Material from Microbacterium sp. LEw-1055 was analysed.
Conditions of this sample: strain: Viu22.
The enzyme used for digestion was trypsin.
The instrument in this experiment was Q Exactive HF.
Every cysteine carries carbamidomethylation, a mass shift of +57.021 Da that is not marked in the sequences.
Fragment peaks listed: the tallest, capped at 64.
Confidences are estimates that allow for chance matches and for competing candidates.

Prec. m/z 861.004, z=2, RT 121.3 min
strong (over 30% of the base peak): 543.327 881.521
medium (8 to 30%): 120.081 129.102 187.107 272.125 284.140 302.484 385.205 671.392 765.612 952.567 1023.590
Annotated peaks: 129.102 (a2), 272.125 (b3), 284.140 (int PW), 543.327 (y4), 671.392 (y6), 881.521 (y8), 952.567 (y9), 1023.590 (y10)
Proposed peptides:
1. GVDVTLLAAPIGAPWLK (90%)
PTMs: none
Formula: C82H133N19O21
Theoretical neutral mass: 1719.9923 Da
Intensity explained: 78%
Bonds covered: 6 of 16
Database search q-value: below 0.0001
Observed mass: 1719.993 Da
Residues the ladder does not order: G1-D3, V4-L7, P10-I11, G12-A13, P14-K17